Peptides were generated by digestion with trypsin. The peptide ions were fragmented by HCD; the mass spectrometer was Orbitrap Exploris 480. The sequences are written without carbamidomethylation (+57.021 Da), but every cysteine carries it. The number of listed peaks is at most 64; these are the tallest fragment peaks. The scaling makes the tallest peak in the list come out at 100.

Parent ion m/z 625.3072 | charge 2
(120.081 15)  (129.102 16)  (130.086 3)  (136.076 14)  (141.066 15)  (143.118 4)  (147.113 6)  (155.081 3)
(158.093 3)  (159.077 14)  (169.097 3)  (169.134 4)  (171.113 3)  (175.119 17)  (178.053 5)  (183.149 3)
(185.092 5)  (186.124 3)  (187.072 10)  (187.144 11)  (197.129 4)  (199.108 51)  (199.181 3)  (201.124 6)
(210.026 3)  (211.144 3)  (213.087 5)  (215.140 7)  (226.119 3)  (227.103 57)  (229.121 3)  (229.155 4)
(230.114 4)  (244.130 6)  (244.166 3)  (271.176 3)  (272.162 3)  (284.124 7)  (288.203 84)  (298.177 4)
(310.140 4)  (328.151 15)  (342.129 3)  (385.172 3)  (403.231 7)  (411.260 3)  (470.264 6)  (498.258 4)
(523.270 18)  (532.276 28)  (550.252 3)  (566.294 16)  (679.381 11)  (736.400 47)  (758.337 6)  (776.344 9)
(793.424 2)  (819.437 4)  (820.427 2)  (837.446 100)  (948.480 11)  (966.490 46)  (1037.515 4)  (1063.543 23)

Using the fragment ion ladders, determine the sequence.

For the precursor at m/z 625.3072 in charge state 2+, the neutral mass is 1248.600 Da.

The y series is read from the C-terminus and starts from water plus a proton (19.018):
y1 175.119: +156.101 = R
y2 288.203: +113.084 = L/I
y3 403.231: +115.028 = D
y4 566.294: +163.063 = Y
y5 679.381: +113.087 = L/I
y6 736.400: +57.019 = G
y7 837.446: +101.046 = T
y8 966.490: +129.044 = E
y9 1063.543: +97.053 = P
How far from the last y ion to MH+? 186.06 = possibly W, or A + D, or E + G

The b ions, taken from the N-terminus, build up from a proton (1.007):
b 187.072: +186.065 = possibly W, or A + D, or E + G
b 284.124: +97.052 = P

These steps get as far as [186.065 Da]PETGLYDLR, leaving the gaps open. Any L could be I.

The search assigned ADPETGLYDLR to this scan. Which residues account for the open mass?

The gap of 186.065 is AD, calculated 186.064.
The whole peptide comes to 1248.599 Da, against 1248.600 measured.

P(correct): 99%
Fragment ions:
* 837.446 = y7
* 288.203 = y2
* 227.103 = int(PE)
* 199.108 = int(PE-CO)
* 736.400 = y6
* 966.490 = y8
* 532.276 = y9^2+
* 1063.543 = y9
* 523.270 = y9-H2O^2+
* 175.119 = y1
* 566.294 = y4
* 328.151 = int(PET)
* 159.077 = a2
* 136.076 = Y immonium
* 948.480 = y8-H2O
* 679.381 = y5
* 187.072 = b2
* 403.231 = y3
* 284.124 = b3
* 185.092 = int(DP-CO)
* 213.087 = int(DP)
* 310.140 = int(PET-H2O)
* 819.437 = y7-H2O
* 143.118 = int(GL-CO)
* 498.258 = int(PETGL)
* 385.172 = int(PETG)
* 342.129 = int(DPE)
* 171.113 = int(GL)
* 272.162 = int(TGL)
* 271.176 = y2-NH3
* 158.093 = y1-NH3
* 820.427 = y7-NH3